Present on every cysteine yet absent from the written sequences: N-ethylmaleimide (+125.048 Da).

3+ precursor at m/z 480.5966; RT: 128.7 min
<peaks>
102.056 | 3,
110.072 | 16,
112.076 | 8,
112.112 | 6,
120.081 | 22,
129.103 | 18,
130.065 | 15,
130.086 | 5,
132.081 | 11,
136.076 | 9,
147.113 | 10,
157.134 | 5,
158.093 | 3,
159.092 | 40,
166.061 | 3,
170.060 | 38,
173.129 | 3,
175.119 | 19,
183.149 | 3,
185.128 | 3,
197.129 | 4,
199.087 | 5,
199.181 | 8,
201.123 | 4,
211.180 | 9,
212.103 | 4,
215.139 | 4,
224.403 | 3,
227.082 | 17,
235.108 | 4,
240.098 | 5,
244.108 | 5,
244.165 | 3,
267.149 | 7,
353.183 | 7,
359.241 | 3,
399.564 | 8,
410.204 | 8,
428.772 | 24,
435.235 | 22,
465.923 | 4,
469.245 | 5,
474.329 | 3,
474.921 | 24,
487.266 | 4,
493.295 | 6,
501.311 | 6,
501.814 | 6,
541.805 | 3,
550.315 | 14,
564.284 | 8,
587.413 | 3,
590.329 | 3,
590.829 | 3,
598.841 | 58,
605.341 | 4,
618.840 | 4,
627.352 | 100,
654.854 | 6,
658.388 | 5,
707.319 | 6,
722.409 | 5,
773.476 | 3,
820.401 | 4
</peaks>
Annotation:
175.119 y(1)
359.241 y(3)
428.772 y(7)^2
493.295 y(8)^2
550.315 y(9)^2
598.841 y(10)^2
399.564 y(10)^3
627.352 y(11)^2
244.108 b(2)
158.093 y(1)-NH3
541.805 y(9)-NH3^2
590.329 y(10)-NH3^2
618.840 y(11)-NH3^2
474.921 prec-NH3^3
157.134 int(AL-CO)
185.128 int(AL)
212.103 int(PN)
102.056 Imm-E
159.092 Imm-W
590.829 y(10)-NH3^2+i
Peptide: WGPNEIRVEALR (near certain, 99%)
Modifications: none | Chemical formula: C64H102N20O18 | Calculated monoisotopic mass: 1438.7681 Da | Precursor mass error: -0.1 ppm | Cleavages seen: 7 of 11 | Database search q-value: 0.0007 | Precursor neutral mass: 1438.768 Da | Residues whose order the peaks leave open: I6-E9, A10-L11

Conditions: The sample analysed here came from Drosophila melanogaster. Proteolysis: trypsin. Instrument: Q Exactive Plus (fragmentation by HCD).